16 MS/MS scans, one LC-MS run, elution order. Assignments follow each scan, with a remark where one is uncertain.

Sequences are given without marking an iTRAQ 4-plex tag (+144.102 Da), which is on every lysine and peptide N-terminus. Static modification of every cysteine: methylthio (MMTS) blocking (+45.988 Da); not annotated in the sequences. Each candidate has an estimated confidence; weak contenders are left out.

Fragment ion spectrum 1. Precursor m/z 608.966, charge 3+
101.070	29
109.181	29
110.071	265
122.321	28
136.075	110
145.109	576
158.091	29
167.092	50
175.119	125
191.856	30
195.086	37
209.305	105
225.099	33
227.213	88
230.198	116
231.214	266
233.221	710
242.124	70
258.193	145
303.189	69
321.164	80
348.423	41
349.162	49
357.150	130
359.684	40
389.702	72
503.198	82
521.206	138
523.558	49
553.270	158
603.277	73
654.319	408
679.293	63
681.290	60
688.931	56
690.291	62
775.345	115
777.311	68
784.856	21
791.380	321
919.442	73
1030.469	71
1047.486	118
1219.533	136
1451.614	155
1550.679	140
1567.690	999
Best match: LPGGHGDQQHTGGTYR (confident, 98%)
Peak labels: {"y15": 1567.690, "cleaved tag": 145.109, "y6": 654.319, "y7": 791.380, "Imm-H": 110.071, "y5": 553.270, "b1": 258.193, "y15-NH3": 1550.679, "PGGHGD internal": 521.206, "y11": 1219.533, "y1": 175.119, "y9": 1047.486, "a1": 230.198, "y15-H2O++": 775.345, "Imm-Y": 136.075, "y8": 919.442, "b7++": 389.702, "y9-NH3": 1030.469, "GH-CO internal": 167.092, "PGGH internal": 349.162, "GH internal": 195.086, "Imm-Q": 101.070, "y1-NH3": 158.091}

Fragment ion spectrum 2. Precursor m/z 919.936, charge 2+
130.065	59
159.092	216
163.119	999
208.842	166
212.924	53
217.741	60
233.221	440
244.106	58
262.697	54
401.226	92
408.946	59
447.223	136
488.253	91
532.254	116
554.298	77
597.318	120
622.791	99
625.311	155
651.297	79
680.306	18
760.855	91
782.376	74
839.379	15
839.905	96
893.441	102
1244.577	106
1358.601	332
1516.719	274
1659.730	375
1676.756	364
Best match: not identified

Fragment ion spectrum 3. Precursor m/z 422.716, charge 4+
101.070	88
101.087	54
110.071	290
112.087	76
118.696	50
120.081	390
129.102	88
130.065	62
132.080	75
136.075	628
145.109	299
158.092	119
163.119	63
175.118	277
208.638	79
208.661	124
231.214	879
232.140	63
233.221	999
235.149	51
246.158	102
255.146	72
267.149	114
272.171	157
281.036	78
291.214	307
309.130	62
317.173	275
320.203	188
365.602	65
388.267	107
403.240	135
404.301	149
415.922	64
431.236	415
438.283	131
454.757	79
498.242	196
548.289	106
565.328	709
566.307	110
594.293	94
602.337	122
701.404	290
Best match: TGQYVWEDHRPR (probable, 95%)
Peak labels: {"y4": 565.328, "Imm-Y": 136.075, "b3": 431.236, "cleaved tag": 145.109, "Imm-H": 110.071, "y1": 175.118, "y7++": 498.242, "y2": 272.171, "a3": 403.240, "y1-NH3": 158.092, "a4": 566.307, "b1": 246.158, "b4": 594.293, "Imm-Q": 101.070, "Imm-R-NH3": 112.087, "y2-NH3": 255.146}

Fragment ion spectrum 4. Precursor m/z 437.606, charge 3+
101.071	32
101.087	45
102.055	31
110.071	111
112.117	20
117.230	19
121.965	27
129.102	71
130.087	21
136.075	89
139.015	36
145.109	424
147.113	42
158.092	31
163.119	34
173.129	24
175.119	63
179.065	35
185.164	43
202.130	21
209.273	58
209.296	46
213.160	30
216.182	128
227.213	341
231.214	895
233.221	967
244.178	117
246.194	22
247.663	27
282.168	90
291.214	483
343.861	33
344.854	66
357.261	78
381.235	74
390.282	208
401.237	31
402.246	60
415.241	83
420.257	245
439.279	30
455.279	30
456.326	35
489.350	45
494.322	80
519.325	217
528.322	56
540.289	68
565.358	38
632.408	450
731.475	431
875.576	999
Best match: HVLAQEVVK (probable, 90%)
Peak labels: {"y1": 291.214, "cleaved tag": 145.109, "y2": 390.282, "Imm-H": 110.071, "b1": 282.168, "b3": 494.322, "b2": 381.235, "y3": 489.350, "b4": 565.358, "Imm-Q": 101.071, "Imm-E": 102.055, "b3++": 247.663}

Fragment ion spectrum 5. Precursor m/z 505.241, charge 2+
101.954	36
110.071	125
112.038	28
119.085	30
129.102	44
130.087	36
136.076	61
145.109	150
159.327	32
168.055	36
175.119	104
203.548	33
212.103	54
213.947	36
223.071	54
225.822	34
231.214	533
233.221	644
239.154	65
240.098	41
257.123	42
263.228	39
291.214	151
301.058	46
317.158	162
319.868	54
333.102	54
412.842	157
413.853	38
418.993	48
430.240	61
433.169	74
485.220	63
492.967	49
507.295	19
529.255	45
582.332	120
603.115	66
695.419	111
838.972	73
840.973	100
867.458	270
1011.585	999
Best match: unassigned

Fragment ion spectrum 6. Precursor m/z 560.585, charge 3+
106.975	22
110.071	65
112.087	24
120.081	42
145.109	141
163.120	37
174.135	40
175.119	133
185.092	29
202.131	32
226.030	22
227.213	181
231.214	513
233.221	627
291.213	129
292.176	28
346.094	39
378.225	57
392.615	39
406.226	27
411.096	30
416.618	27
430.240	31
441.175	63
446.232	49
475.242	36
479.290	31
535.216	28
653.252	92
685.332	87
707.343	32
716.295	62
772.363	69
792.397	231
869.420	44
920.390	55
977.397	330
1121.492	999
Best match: FCPDASPSGSAGTHR (probable, 95%)
Peak labels: {"b8-H2O": 977.397, "cleaved tag": 145.109, "y1": 175.119, "b4": 653.252, "y7": 685.332, "y8": 772.363, "Imm-H": 110.071, "b2": 441.175, "y9": 869.420, "Imm-F": 120.081, "b1": 292.176, "Imm-R-NH3": 112.087}

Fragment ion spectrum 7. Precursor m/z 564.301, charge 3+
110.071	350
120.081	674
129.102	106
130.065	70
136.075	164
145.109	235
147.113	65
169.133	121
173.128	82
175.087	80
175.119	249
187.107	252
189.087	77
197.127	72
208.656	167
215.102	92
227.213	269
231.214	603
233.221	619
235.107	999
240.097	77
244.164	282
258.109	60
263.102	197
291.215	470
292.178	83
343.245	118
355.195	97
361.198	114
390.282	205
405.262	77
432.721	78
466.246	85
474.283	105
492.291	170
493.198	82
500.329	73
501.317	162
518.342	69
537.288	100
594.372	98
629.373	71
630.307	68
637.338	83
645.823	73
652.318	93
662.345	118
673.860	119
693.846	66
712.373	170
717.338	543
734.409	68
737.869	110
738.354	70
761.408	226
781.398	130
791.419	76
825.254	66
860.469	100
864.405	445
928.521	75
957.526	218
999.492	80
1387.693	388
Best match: FISYGSTGSEQVK (confident, 98%)
Peak labels: {"Imm-F": 120.081, "y1": 291.215, "cleaved tag": 145.109, "y2": 390.282, "b3": 492.291, "b5": 712.373, "Imm-Y": 136.075, "y3-NH3": 501.317, "b6-H2O": 781.398, "b3-H2O": 474.283, "b1": 292.178, "b4-H2O": 637.338, "b2": 405.262, "y3-H2O": 500.329, "y4-H2O": 629.373, "y3": 518.342, "y5": 734.409}

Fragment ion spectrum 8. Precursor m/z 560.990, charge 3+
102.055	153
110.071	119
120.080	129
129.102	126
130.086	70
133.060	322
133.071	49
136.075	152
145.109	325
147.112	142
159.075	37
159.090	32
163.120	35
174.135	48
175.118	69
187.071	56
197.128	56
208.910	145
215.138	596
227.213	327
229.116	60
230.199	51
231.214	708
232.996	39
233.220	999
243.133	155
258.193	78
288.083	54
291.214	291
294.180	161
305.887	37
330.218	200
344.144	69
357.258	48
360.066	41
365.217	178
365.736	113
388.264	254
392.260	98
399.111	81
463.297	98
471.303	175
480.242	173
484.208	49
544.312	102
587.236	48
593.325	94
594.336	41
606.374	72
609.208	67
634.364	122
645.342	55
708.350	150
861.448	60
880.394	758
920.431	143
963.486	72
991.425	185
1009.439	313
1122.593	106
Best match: KIEALEDMATK (likely, 80%) or another sequence or form (unlikely, 20%)
Peak labels: {"cleaved tag": 145.109, "y1": 291.214, "b3++": 330.218, "Imm-E": 102.055, "b4++": 365.736, "b7++": 544.312, "y3": 463.297, "y2": 392.260, "y4": 594.336}

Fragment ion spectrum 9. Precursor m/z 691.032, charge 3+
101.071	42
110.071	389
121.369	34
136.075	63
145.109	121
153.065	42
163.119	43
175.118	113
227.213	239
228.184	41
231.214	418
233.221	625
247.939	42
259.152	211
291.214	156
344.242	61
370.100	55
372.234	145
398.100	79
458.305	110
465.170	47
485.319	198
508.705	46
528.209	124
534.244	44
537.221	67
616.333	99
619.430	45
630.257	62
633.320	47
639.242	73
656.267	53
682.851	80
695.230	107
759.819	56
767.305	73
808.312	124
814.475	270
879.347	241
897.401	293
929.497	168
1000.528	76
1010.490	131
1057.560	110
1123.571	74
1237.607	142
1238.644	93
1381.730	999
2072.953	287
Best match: unidentified

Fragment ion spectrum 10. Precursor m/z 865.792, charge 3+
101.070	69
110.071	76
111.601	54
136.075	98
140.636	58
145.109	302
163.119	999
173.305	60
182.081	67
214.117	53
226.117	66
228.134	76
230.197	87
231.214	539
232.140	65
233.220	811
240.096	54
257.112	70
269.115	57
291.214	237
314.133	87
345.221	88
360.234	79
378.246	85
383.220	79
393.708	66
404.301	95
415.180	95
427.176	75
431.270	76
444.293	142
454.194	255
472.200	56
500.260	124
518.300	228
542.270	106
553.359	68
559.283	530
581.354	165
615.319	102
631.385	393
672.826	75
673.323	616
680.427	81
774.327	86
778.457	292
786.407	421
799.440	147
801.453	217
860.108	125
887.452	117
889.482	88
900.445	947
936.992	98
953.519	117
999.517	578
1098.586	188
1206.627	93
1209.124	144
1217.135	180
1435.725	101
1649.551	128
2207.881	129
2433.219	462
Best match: no peptide assigned

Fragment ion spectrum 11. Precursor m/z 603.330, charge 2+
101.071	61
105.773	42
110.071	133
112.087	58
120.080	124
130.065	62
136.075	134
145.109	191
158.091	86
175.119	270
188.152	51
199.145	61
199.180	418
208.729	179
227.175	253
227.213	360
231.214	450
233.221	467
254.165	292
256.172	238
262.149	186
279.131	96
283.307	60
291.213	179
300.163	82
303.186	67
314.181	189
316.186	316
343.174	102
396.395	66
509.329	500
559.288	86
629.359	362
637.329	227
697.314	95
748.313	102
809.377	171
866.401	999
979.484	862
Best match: none found

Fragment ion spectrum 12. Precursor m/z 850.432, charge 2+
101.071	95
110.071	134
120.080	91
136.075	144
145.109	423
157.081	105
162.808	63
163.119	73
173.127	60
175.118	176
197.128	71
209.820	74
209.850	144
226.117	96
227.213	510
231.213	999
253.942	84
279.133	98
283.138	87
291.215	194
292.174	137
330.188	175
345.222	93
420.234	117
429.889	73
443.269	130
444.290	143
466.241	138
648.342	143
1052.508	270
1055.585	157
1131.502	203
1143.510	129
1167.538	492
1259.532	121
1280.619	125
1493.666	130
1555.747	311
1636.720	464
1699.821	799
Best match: FQIDMSNYPTLAR (probable, 85%) or another sequence or form (unlikely, 15%)
Peak labels: {"y10": 1167.538, "cleaved tag": 145.109, "y9": 1052.508, "y1": 175.118, "Imm-Y": 136.075, "b4": 648.342, "b1": 292.174, "b8": 1143.510, "y11": 1280.619, "b2": 420.234, "Imm-Q": 101.071, "Imm-F": 120.080}

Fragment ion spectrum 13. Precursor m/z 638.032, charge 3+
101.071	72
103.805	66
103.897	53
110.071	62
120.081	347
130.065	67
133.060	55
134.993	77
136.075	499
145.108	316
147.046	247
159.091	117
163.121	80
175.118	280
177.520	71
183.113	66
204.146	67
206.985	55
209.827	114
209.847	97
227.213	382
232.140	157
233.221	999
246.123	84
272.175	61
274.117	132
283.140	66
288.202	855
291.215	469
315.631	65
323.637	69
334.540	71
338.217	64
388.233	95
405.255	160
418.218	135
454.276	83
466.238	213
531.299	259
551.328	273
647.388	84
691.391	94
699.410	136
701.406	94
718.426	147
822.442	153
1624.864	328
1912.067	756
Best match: SWLLTTYLDKDLR (likely, 65%) or another sequence or form (unlikely, 35%)
Peak labels: {"y2": 288.202, "prec": 1912.067, "Imm-Y": 136.075, "b11": 1624.864, "cleaved tag": 145.108, "y1": 175.118, "b3": 531.299, "b1": 232.140, "b2": 418.218, "Imm-W": 159.091, "y10++": 691.391, "a1": 204.146, "y4++": 338.217}

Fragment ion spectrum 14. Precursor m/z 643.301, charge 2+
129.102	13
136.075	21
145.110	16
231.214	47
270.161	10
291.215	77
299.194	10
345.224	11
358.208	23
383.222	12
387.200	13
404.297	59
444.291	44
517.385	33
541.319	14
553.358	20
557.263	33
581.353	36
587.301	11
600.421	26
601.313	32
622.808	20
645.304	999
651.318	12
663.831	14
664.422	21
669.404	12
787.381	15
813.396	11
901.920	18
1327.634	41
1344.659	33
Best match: no reliable match

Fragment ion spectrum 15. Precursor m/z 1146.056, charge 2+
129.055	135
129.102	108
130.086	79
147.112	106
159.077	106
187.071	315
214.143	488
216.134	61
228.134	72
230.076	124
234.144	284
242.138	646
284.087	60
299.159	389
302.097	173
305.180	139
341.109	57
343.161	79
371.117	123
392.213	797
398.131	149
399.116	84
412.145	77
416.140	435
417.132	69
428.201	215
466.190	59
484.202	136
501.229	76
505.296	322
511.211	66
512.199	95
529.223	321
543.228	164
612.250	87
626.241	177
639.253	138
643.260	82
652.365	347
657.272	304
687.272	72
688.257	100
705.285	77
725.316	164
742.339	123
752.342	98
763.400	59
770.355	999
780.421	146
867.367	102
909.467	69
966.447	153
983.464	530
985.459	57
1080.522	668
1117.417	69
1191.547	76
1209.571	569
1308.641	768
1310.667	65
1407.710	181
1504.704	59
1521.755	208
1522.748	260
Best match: unassigned

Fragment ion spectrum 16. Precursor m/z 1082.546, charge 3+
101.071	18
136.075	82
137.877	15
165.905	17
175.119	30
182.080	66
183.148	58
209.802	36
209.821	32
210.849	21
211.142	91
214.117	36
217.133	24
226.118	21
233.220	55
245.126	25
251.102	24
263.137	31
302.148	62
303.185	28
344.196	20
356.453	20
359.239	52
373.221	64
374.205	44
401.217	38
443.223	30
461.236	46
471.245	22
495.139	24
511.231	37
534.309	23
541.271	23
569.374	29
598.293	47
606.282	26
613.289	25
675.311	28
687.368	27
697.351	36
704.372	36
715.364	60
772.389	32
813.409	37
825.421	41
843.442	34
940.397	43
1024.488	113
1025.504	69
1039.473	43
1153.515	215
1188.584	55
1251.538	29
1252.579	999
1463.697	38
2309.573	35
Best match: TLPTM(+15.99)CSVNVPLYETTTSVPLGVGIGVGAY (possible, 60%) or another sequence or form (possible, 40%)
Peak labels: {"b10": 1252.579, "b9": 1153.515, "LP internal": 211.142, "Imm-Y": 136.075, "y1": 182.080, "LP-CO internal": 183.148, "b10-CH4SO": 1188.584, "b2": 359.239, "PLY internal": 374.205, "b7": 940.397, "b8": 1039.473, "VN internal": 214.117, "b5": 704.372, "PTM(+15.99)C internal": 495.139}

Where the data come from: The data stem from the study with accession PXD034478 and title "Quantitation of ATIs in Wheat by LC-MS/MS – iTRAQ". The study covers Triticum aestivum and Triticum turgidum subsp. durum. Conditions of this sample: material: wholemeal flour (grain); extract: total extractable protein (50% 1-propanol, Tris-HCl, DTT), tryptic peptides; itraq mix: control cultivar (114, 116) and ATI-silenced line (115, 117). Proteolysis was carried out with trypsin. Spectra from Q Exactive HF.